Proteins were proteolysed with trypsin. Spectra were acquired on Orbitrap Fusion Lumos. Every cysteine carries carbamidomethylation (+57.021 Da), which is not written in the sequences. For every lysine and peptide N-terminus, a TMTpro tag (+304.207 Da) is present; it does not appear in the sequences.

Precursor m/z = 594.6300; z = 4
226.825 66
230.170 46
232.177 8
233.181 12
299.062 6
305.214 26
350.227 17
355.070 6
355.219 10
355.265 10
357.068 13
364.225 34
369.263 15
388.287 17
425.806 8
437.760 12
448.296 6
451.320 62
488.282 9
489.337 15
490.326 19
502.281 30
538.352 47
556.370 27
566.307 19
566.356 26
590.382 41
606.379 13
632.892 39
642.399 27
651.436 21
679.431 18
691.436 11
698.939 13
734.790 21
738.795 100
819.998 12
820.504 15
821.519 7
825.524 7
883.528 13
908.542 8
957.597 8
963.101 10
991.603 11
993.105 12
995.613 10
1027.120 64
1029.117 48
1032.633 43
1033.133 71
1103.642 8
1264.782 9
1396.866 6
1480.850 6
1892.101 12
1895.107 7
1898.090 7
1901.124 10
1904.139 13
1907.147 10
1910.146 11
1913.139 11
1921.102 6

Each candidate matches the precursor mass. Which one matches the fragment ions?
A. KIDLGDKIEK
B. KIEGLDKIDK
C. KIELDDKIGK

B.

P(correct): 99%
Assignments: cleaved tag (305.214), b1^2+ (369.263), b2^2+ (425.806), y1 (451.320), b3^2+ (490.326), y4^2+ (556.370), b6^2+ (632.892), b9^3+ (642.399), y3 (679.431), y7^2+ (698.939), y9^2+ (819.998), y9^2+ iso1 (820.504), b9^2+ (963.101), b6 (1264.782), y7 (1396.866)